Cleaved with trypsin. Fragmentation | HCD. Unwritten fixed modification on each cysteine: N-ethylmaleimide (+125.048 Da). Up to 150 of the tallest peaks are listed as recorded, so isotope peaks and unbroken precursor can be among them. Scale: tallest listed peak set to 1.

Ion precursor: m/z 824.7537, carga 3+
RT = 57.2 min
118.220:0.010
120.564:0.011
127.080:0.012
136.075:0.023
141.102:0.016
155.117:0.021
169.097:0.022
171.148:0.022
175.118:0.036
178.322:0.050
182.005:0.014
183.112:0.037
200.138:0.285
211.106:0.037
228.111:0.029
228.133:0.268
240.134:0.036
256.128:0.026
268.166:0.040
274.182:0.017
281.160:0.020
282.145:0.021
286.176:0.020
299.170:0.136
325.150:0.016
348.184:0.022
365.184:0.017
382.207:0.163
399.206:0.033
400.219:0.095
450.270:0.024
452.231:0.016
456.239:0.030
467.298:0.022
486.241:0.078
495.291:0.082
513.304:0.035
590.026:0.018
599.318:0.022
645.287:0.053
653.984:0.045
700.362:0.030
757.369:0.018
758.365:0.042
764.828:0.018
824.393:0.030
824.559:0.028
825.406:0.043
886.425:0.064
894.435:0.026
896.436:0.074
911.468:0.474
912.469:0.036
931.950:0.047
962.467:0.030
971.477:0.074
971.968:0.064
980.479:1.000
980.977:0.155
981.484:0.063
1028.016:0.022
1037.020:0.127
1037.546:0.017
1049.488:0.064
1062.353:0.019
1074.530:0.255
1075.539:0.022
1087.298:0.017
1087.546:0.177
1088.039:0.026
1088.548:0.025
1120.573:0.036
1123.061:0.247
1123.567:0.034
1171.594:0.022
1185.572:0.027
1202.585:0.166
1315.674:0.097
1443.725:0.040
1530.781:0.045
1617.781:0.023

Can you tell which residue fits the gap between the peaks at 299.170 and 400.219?
The spacing of 101.049 matches threonine (T), whose residue mass is 101.048.

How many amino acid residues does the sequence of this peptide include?
The peptide has 23 residues.

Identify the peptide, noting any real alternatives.
NLATLPASSSSQLQYPNTLSSHR
Estimated confidence: 99%

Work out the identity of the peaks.
175.118 → y1
399.206 → y3
486.241 → y4
599.318 → y5
700.362 → y6
911.468 → y8
456.239 → y8 2+
1074.530 → y9
1202.585 → y10
1315.674 → y11
1443.725 → y12
1530.781 → y13
1617.781 → y14
896.436 → y16 2+
931.950 → y17 2+
980.479 → y18 2+
1037.020 → y19 2+
1087.546 → y20 2+
1123.061 → y21 2+
228.133 → b2
299.170 → b3
400.219 → b4
513.304 → b5
894.435 → y8-NH3
1185.572 → y10-NH3
757.369 → y13-NH3 2+
971.477 → y18-H2O 2+
1028.016 → y19-H2O 2+
211.106 → b2-NH3
281.160 → b3-H2O
282.145 → b3-NH3
382.207 → b4-H2O
495.291 → b5-H2O
200.138 → a2
141.102 → PA-CO internal
169.097 → PA internal
256.128 → PAS internal
268.166 → LAT-H2O internal
286.176 → LAT internal
136.075 → imm. Y
912.469 → y8 isotope
980.977 → y18 2+ isotope
981.484 → y18 2+ 2nd isotope
1075.539 → y9 isotope
1088.039 → y20 2+ isotope
1088.548 → y20 2+ 2nd isotope
1123.567 → y21 2+ isotope

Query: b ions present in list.
b2, b3, b4 and b5.

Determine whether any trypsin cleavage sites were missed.
No missed cleavages.